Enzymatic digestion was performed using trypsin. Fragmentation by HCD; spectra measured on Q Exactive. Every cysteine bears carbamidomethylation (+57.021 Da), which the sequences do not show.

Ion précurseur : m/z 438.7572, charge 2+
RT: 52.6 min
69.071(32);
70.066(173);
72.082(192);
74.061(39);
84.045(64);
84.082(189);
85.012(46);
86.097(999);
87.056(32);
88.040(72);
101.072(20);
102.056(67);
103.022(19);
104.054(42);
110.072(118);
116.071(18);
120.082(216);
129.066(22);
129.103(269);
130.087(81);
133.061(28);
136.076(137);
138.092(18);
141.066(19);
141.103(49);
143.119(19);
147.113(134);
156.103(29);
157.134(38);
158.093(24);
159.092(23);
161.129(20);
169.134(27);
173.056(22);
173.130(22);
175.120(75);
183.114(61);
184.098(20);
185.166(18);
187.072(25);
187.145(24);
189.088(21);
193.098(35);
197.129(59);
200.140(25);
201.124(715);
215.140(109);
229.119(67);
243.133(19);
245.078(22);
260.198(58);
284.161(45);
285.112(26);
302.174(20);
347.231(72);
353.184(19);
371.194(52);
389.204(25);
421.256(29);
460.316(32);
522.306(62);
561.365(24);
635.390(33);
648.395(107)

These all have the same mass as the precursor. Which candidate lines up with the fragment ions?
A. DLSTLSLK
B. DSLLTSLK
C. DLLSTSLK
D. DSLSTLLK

It's A: DLSTLSLK.

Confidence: 99%
Peak annotations: 147.11 is y1, 260.20 is y2, 347.23 is y3, 460.32 is y4, 561.37 is y5, 648.40 is y6, 229.12 is b2, 129.10 is y1-18, 130.09 is y1-17, 88.04 is a1, 201.12 is a2, 187.15 is int(TL-28), 189.09 is int(ST), 197.13 is int(TL-18), 215.14 is int(TL), 284.16 is int(LST-18), 302.17 is int(LST), 389.20 is int(STLS), 74.06 is imm T, 84.08 is imm K-17, 86.10 is imm L/I